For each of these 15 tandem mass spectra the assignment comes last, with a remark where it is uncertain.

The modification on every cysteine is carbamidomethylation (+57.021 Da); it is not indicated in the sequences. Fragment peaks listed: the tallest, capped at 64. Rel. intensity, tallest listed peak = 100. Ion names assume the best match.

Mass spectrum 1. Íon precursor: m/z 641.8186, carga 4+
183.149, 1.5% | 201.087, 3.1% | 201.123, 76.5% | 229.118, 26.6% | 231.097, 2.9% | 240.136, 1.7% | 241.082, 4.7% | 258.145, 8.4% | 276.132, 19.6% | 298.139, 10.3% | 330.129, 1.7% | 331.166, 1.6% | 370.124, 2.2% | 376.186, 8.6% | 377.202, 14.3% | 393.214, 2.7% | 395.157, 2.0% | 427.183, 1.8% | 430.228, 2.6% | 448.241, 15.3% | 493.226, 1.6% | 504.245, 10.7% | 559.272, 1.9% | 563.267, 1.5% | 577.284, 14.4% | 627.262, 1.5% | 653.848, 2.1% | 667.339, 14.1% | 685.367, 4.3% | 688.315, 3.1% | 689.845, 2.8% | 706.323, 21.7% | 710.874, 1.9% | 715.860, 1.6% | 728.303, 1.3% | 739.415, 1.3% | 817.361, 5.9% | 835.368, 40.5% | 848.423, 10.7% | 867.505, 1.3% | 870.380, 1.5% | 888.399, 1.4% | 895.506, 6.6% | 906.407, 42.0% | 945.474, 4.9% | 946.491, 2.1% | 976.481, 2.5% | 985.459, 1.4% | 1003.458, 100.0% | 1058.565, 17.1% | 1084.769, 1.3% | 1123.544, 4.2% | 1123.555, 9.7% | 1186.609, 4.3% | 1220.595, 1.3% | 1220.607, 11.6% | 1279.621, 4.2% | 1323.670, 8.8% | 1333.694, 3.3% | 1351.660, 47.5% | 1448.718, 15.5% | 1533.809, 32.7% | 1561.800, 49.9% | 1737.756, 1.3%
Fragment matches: y3 +TEK (377.20), y4 +A (448.24), y5 +E (577.28), y6 +E (706.32), y7 +E (835.37), y8 +A (906.41), y9 +P (1003.46), b2 +DI (229.12), b3 +F (376.19), b4 +Q (504.25), b11 (1351.66), b12 +P (1448.72), b13 +I (1561.80), y2-18 (258.15), y4-18 (430.23), y5-18 (559.27), y6-18 (688.32), y7-18 (817.36), y8-18 (888.40), y9-18^2 (493.23), b12-18^2 (715.86), a2 (201.12), a11 (1323.67), a13 (1533.81), int(AE) (201.09), int(TE) (231.10), int(FQ) (276.13), int(PAE) (298.14), int(AEE) (330.13), int(PAEE) (427.18), int(PAEEEA) (627.26)
Match: DIFQYKVDRDAPIPAEEEATEK, probability 0.99
Mods: none
Mass error: +0.4 ppm
Backbone bonds with an ion: 12 of 21
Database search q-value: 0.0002

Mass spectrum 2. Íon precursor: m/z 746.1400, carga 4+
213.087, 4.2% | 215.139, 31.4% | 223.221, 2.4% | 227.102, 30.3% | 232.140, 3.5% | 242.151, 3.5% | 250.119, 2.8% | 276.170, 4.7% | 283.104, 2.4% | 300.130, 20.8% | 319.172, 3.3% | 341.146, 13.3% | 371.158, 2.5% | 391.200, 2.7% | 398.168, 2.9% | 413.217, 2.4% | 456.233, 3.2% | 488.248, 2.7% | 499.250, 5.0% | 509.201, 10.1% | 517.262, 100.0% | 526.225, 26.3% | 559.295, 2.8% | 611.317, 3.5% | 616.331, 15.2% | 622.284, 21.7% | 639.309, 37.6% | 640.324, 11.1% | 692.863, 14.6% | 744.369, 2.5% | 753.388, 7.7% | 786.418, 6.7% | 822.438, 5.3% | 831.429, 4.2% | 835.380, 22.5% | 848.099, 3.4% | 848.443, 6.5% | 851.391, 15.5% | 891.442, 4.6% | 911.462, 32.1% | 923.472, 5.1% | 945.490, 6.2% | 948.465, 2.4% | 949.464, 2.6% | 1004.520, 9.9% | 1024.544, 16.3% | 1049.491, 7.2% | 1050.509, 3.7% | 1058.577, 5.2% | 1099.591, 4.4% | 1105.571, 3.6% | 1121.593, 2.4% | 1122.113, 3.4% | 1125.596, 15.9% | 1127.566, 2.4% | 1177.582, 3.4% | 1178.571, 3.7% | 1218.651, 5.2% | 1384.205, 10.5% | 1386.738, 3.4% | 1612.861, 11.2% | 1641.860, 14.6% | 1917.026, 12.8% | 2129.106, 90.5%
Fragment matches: y5 (517.26), y6 +V (616.33), y7 +H (753.39), y9 +GT (911.46), y9^2 (456.23), y10 +I (1024.54), y11 +T (1125.60), y16 (1641.86), y18 +FK (1917.03), y20 +PD (2129.11), y21^2 +I (1121.59), y26^2 (1384.21), b2 +IT (215.14), b23^3 (822.44), y5-18 (499.25), int(PD) (213.09), int(PE) (227.10), int(QI) (242.15), int(FK) (276.17), int(NGQ) (300.13), int(PEN) (341.15), int(PSEG) (371.16), int(DFK) (391.20), int(PENG) (398.17), int(NGQI) (413.22), int(PDFK) (488.25), int(PENGQ) (526.23), int(PENGQI) (639.31)
Match: ITPENGQIPDFKAGQFLTIGTHVPSEGK, probability 0.90
Mods: none
Mass error: +0.5 ppm
Backbone bonds with an ion: 11 of 27
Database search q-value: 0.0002

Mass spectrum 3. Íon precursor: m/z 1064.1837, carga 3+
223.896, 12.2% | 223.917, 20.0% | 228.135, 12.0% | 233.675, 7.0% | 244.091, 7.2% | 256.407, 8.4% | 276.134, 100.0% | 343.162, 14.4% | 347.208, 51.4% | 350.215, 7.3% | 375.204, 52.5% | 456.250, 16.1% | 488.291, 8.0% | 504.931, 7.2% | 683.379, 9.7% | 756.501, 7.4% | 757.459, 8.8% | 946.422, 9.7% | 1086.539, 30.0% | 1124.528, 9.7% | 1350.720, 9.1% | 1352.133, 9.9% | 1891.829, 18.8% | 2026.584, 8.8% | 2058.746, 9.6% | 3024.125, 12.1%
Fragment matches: y15 (1891.83), y15^2 (946.42), y18^2 +NLE (1124.53), y22^2 (1352.13), b3 +AGF (276.13), b4 +V (375.20), b5 +I (488.29), a4 (347.21), int(QV) (228.14), int(DQ) (244.09), int(DQV) (343.16)
Match: AGFVIDQVLNLEPFDKDHGMIYCFFKS, probability 0.60

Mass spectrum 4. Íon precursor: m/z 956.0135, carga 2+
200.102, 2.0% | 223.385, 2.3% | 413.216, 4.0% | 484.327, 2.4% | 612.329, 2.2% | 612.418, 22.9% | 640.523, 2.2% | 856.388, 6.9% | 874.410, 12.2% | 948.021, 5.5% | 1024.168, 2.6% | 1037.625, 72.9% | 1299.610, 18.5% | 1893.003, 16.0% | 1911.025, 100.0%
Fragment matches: y5 (612.42), y9 (1037.63), b2 +QA (200.10), b5 +AAA (413.22), b10 (874.41), b14 (1299.61), b10-18 (856.39), precursor (1911.03)
Match: QAAAAAAGFDPGRDVRPLK, probability 0.60

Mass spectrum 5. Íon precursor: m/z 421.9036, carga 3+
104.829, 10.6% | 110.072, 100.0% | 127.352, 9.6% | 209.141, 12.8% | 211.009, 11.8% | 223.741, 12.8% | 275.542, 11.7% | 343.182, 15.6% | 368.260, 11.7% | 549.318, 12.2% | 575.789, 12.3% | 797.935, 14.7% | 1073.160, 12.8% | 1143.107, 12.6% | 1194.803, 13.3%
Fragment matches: y5 (549.32), a2 (209.14), imm. H (110.07)
Match: HVIIDHAGFVR, probability 0.60

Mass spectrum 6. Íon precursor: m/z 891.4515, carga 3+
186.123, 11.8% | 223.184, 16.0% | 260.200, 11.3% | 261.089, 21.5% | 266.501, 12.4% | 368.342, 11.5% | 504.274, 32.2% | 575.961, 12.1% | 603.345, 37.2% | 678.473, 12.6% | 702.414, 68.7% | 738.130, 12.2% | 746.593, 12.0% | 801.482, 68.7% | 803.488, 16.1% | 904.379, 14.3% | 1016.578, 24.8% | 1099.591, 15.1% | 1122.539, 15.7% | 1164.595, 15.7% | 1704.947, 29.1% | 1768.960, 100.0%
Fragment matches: y4 (504.27), y5 +V (603.35), y6 +V (702.41), y7 +V (801.48), y9 +NT (1016.58), y16 (1768.96), b2 +ME (261.09), b8 (904.38)
Match: MELGWGTEPPLLGQM[Oxidation]NTVVVEVTR, probability 0.90
Mods: oxidation on M15
Mass error: -0.9 ppm
Backbone bonds with an ion: 7 of 23
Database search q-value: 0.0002

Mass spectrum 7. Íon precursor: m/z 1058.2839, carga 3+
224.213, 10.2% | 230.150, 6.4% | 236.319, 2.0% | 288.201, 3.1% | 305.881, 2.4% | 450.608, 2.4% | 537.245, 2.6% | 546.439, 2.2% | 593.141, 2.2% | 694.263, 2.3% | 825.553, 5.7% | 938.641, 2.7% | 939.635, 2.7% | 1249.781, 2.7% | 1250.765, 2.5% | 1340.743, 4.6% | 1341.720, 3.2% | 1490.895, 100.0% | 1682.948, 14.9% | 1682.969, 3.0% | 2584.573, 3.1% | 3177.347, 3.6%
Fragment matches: y2 +IR (288.20), y7 (825.55), y8 +I (938.64), y11 +PVD (1249.78), y14 +PGS (1490.90), b12 (1340.74), b15 +TKI (1682.95), int(TK) (230.15)
Match: LELIM[Oxidation]RPDGSIVTKIPGSPVDIPLITLIR, probability 0.60

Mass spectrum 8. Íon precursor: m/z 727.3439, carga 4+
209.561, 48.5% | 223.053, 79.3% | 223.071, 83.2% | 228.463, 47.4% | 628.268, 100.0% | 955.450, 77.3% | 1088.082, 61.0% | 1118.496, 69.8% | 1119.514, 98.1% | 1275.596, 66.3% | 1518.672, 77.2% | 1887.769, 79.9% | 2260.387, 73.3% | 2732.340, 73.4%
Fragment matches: y5 (628.27), y8 +DVI (955.45), y9 +Y (1118.50), b11 (1275.60)
Match: LDKYDMGFFGTLESALYDVIDNHDK, probability 0.60

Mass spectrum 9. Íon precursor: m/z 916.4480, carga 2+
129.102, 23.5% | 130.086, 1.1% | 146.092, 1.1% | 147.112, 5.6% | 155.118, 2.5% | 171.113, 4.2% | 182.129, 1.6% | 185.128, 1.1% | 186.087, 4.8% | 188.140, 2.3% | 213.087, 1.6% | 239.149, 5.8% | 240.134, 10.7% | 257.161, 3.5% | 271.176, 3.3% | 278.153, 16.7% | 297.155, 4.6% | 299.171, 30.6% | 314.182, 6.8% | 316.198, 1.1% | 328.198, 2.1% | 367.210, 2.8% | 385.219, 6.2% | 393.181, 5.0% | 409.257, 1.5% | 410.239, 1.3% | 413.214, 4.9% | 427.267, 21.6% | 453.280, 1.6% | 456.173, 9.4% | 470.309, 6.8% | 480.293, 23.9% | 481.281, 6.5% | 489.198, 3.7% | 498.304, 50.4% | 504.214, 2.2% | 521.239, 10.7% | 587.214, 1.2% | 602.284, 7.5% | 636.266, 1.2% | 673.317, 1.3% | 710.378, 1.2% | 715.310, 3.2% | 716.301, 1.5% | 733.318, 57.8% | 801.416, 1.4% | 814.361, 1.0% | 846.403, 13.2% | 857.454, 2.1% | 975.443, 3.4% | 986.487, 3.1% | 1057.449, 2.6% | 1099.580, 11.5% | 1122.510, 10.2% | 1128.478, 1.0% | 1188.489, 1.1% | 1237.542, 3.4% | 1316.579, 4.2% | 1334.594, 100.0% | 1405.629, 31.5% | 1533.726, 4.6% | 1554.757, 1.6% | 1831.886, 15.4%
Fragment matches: y1 +K (147.11), y2 +M (278.15), y3 +D (393.18), y4 +Q (521.24), y5 +D (636.27), y6 +P (733.32), y7 +L (846.40), y8 +E (975.44), y9 +F (1122.51), y10 +D (1237.54), y11 +P (1334.59), y12 +A (1405.63), y13 +K (1533.73), b2 +IG (171.11), b3 +Q (299.17), b4 +K (427.27), b5 +A (498.30), b7 +PD (710.38), b8 +F (857.45), b9 +E (986.49), b10 +L (1099.58), b14 (1554.76), y1-18 (129.10), y1-17 (130.09), y4-17 (504.21), y6-18 (715.31), y11-18 (1316.58), b4-18 (409.26), b4-17 (410.24), b5-18 (480.29), b5-17 (481.28), a3 (271.18), a5 (470.31), precursor (1831.89), int(GQ) (186.09), int(PD) (213.09), int(QK) (257.16), int(GQK) (314.18), int(QKA) (328.20), int(GQKA) (385.22), int(PDQD) (456.17), int(PDFE) (489.20), int(PDQDM) (587.21), int(PDFEL) (602.28)
Match: IGQKAPDFELPDQDMK, probability 0.99
Mods: none
Mass error: -0.4 ppm
Backbone bonds with an ion: 14 of 15
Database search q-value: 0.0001

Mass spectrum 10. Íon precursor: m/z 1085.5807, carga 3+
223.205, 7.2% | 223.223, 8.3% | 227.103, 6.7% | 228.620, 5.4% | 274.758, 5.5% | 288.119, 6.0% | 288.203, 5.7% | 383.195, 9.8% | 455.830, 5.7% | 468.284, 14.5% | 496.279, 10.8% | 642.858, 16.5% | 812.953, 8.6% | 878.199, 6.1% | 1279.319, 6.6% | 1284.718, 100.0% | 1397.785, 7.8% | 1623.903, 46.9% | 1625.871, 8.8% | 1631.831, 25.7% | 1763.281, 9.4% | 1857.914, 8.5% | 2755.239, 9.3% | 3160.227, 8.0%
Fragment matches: y2 +RI (288.20), y11 (1284.72), y11^2 (642.86), y12 +L (1397.79), y14 +PE (1623.90), b4 (383.20), b5 +I (496.28), b15 (1631.83), b17 +PE (1857.91), a5 (468.28), int(PE) (227.10)
Match: IGPDIIQNNVSHTELPELPDSLKEIVDRI, probability 0.60

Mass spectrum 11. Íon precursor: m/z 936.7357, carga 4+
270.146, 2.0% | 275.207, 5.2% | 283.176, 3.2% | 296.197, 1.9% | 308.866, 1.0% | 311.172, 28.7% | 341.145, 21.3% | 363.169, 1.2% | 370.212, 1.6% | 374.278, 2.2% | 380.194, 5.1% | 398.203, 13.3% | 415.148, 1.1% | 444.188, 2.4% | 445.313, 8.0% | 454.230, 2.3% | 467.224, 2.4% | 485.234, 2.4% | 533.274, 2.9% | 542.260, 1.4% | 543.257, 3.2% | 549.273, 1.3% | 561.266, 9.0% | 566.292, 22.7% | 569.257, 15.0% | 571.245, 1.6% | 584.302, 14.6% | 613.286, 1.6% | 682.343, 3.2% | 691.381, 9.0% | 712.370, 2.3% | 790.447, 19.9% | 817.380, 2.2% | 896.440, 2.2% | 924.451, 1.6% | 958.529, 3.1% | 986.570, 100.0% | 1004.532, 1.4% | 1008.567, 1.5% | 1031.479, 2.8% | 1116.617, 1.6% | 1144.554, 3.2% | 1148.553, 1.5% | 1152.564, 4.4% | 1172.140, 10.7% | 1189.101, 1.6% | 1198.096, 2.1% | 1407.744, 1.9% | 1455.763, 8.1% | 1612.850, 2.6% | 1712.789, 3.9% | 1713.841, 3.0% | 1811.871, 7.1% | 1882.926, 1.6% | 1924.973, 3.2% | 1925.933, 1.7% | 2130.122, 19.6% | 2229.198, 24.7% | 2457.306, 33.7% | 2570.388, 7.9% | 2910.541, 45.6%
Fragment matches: y2 +KK (275.21), y3 +V (374.28), y4 +A (445.31), y6 +MD (691.38), y7 +V (790.45), y9 +PV (986.57), y15 (1612.85), y17^2 +FR (958.53), y19 +DV (2130.12), y20 +V (2229.20), y22 +DI (2457.31), y23 +I (2570.39), y26 +PDQ (2910.54), y26^2 (1455.76), b5 (561.27), b4-18 (444.19), b5-18 (543.26), b8-17 (817.38), b16-17 (1712.79), b17-17 (1811.87), a5 (533.27), int(PVV) (296.20), int(PNV) (311.17), int(PDQ) (341.15), int(PNVS) (398.20), int(PSDD) (415.15), int(PDQI) (454.23), int(PNVSS) (485.23), int(PVVMD) (542.26), int(PDQID) (569.26), int(PNVSSV) (584.30), int(PDQIDI) (682.34)
Match: SYPNVSSVPDQIDIVDVFRPSDDVLPVVMDAVKK, probability 0.90
Mods: none
Mass error: +0.2 ppm
Backbone bonds with an ion: 14 of 33
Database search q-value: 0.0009

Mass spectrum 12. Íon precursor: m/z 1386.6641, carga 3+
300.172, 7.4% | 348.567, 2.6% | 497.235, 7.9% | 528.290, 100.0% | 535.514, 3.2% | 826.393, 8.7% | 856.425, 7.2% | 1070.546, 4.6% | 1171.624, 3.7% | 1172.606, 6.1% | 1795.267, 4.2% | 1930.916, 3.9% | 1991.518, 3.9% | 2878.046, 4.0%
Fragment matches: y5 (528.29), y8 +NVD (856.43), y10 +TI (1070.55), y11 +T (1171.62), b2 +IW (300.17), int(PGDLN) (497.24)
Match: IWPGDLNSEIGQALLNCDEKGPAMM[Oxidation]MVTTINVDPQAGR, probability 0.20; else IWPGDLNSEIGQALLNCDEKGPAMMM[Oxidation]VTTINVDPQAGR, probability 0.20; else IWPGDLNSEIGQALLNCDEKGPAM[Oxidation]MMVTTINVDPQAGR, probability 0.20

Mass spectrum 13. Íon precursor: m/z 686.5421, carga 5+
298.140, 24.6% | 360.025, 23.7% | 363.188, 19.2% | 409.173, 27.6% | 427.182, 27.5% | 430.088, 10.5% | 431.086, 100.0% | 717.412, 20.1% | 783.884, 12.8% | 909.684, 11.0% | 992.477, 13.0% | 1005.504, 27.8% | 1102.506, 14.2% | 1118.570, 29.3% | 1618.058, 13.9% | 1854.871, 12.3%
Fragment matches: y3 +SEK (363.19), y6 +QLI (717.41), y13^2 (783.88), y17^2 (992.48), b9 (1005.50), b3-18 (298.14), b4-18 (427.18)
Match: EVSEVTGRFDILVTMNAHSLDEMHQLISEK, probability 0.60

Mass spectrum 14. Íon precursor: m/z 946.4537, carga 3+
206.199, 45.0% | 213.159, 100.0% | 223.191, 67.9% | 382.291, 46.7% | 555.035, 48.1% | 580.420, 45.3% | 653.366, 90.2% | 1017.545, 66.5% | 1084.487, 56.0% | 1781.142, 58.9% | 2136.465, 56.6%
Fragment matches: y5 (653.37), y18^2 (1084.49), b2 +VI (213.16)
Match: VIENTLHDMMKGNPDRSMDQHQIK, probability 0.60

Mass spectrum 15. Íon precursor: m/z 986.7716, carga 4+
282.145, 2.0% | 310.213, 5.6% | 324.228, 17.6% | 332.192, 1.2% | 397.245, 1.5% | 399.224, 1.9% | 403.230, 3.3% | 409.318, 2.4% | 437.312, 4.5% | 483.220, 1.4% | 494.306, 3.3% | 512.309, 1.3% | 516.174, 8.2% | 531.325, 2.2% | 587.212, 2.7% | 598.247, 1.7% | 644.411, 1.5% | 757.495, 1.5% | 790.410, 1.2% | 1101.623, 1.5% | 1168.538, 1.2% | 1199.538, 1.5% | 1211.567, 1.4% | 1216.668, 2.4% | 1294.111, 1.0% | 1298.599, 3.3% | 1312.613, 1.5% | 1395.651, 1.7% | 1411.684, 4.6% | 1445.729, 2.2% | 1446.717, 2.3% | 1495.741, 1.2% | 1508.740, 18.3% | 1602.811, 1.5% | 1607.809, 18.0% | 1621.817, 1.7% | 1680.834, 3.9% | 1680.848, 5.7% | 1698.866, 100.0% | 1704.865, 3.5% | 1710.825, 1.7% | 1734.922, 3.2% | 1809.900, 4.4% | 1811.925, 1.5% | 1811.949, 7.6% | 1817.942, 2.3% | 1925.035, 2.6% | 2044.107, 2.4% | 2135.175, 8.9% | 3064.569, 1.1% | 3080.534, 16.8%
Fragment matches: y3 +QGK (332.19), y4 +A (403.23), y5 +K (531.33), y6 +L (644.41), y7 +L (757.50), y10 +QTD (1101.62), y13 +NDD (1445.73), y16 +PGV (1698.87), y17 +I (1811.95), y18 +L (1925.04), y20 +PI (2135.18), b4 (399.22), b5 +I (512.31), b12 (1216.67), b16 (1710.83), b17 +V (1809.90), y16-18 (1680.85), b3-18 (282.15), int(PVI) (310.21), int(PIL) (324.23), int(PVIS) (397.25), int(PILI) (437.31), int(PGVND) (483.22), int(PGVNDD) (598.25)
Match: TTPVISTAAAFRYESDVPILIPGVNDDQTDLLKAQGK, probability 0.90
Mods: none
Mass error: -0.1 ppm
Backbone bonds with an ion: 15 of 36
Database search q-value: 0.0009

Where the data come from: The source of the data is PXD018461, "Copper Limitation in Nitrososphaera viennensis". The sample was prepared from Nitrososphaera viennensis EN76. The enzyme used for digestion was trypsin. MS instrument: Q Exactive Plus. Note that fragments of known charge are reported as if singly charged.